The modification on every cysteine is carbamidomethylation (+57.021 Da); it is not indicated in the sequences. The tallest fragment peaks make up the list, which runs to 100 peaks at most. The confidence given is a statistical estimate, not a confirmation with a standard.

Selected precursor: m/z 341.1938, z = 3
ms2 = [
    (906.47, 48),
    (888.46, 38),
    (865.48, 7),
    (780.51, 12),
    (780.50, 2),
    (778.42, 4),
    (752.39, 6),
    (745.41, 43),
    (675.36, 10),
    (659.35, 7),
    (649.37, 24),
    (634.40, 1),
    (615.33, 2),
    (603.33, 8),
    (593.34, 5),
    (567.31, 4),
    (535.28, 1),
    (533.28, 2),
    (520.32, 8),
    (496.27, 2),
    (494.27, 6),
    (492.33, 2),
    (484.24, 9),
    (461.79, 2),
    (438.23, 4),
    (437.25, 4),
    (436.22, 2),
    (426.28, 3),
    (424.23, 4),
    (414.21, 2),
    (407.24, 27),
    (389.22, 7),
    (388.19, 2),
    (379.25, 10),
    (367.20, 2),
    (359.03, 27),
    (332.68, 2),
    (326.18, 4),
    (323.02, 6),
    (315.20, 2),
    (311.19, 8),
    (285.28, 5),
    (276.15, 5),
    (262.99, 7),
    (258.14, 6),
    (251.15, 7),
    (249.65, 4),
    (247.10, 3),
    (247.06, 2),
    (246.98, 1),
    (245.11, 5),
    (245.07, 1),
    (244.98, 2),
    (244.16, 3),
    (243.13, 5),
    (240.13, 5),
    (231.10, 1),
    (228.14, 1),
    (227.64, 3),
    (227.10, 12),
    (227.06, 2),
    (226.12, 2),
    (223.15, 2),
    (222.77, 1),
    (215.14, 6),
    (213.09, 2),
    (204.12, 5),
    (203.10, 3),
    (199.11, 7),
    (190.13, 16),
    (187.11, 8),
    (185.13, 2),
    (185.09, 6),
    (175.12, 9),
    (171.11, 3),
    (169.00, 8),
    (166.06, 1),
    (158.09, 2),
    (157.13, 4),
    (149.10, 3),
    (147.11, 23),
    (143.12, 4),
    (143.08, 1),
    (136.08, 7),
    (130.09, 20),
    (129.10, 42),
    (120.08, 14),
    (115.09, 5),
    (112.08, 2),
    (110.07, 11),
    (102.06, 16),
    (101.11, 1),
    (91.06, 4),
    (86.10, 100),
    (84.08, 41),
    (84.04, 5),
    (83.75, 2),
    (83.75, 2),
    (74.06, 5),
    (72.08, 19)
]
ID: [Formyl]-KLHLEPEK
Estimated confidence: uncertain, 55%
Lower-ranked matches: K[Formyl]LHLEPEK - outside chance, 30%
The site of the modification is ambiguous.
Protein's organism: Arabidopsis thaliana
Assigned peaks (best match):
m/z 74.06: y1 2+
m/z 84.04: imm(E-H2O)
m/z 84.08: imm(K-NH3)
m/z 86.10: imm(L/I)
m/z 101.11: imm(K)
m/z 102.06: imm(E)
m/z 110.07: imm(H)
m/z 129.10: a1
m/z 130.09: y1-NH3
m/z 147.11: y1
m/z 187.11: y3 2+
m/z 204.12: b3 2+
m/z 258.14: y2-H2O
m/z 276.15: y2
m/z 379.25: a3
m/z 407.24: b3
m/z 424.23: y7-H2O 2+
m/z 438.23: b7 2+
m/z 484.24: y4-H2O
m/z 492.33: a4
m/z 520.32: b4
m/z 615.33: y5
m/z 649.37: b5
m/z 752.39: y6
m/z 865.48: y7

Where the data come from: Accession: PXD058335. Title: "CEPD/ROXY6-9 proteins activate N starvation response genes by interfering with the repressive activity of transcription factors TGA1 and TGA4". Sample from Arabidopsis thaliana. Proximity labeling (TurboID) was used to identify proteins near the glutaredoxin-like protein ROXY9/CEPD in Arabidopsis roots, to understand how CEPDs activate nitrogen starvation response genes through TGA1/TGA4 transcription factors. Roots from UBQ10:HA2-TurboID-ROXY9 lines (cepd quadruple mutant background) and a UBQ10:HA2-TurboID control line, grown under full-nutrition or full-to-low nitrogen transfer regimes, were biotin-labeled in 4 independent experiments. The sample: strain: Col-0; material: root; treatment: biotin 150 µM, 1 h; extract: streptavidin pull-down of biotinylated proteins. Digestion of the proteins employed trypsin. MS used: Q Exactive HF. The software merged each recognised isotope cluster into one peak at charge 1.